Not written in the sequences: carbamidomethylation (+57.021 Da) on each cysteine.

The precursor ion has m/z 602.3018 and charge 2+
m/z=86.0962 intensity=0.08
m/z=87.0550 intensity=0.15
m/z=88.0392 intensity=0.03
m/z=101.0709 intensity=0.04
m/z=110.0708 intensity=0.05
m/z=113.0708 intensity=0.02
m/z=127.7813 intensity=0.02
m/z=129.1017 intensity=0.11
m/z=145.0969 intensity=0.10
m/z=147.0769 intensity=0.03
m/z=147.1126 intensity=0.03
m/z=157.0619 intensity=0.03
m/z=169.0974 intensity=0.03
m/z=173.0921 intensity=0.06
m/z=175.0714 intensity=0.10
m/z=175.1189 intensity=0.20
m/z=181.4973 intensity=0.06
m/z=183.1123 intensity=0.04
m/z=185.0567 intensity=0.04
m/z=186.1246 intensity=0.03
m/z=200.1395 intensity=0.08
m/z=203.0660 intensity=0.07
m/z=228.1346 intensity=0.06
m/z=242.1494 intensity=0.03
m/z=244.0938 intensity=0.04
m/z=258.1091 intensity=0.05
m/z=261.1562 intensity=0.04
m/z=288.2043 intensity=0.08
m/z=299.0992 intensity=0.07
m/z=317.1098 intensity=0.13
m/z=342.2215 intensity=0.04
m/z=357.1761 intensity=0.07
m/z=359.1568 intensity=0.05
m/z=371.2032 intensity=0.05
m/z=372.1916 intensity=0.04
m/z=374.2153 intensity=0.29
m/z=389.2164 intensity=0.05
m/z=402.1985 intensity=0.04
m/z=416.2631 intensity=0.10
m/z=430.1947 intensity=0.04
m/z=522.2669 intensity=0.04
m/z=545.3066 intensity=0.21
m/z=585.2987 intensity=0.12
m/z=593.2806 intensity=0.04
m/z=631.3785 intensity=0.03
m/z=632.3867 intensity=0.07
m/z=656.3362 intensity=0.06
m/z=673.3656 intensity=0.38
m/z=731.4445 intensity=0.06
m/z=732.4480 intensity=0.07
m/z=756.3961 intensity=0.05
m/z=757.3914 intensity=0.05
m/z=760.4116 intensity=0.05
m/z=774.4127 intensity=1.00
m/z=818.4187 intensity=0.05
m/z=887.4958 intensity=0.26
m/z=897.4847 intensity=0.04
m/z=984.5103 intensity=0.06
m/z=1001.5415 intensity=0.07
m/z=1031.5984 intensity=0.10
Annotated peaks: 175.1189 -> y1; 288.2043 -> y2; 416.2631 -> y3; 545.3066 -> y4; 673.3656 -> y5; 774.4127 -> y6; 887.4958 -> y7; 1001.5415 -> y8; 203.0660 -> b2; 317.1098 -> b3; 430.1947 -> b4; 656.3362 -> y5-17; 756.3961 -> y6-18; 757.3914 -> y6-17; 984.5103 -> y8-17; 185.0567 -> b2-18; 299.0992 -> b3-18; 88.0392 -> a1; 175.0714 -> a2; 402.1985 -> a4; 200.1395 -> internal NL-28; 228.1346 -> internal NL; 242.1494 -> internal QI; 258.1091 -> internal QE; 359.1568 -> internal TQE; 86.0962 -> imm. L/I; 87.0550 -> imm. N; 101.0709 -> imm. Q
Peptide call: DSNLTQEQIR
Posterior probability: 99%
Runners-up: none close
Modified residues: none
Chemical formula: C48H82N16O20
Calculated mass: 1202.5891 Da
Precursor mass error: -0.1 ppm
Bond coverage: 8 of 9
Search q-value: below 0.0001
Protein match: Myosin head (Motor domain) domain-containing protein (TGME49_291020, S8F3J9)
Protein positions: 1557-1566
Organism: Toxoplasma gondii
Observed mass: 1202.589 Da

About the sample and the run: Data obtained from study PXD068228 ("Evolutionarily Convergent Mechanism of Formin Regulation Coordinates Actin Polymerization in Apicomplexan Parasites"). The origin of the sample is Toxoplasma gondii ME49. The sample: strain: ME49; extract: in-gel tryptic digest. Digestion enzyme: trypsin. Instrument for these spectra: Orbitrap Eclipse.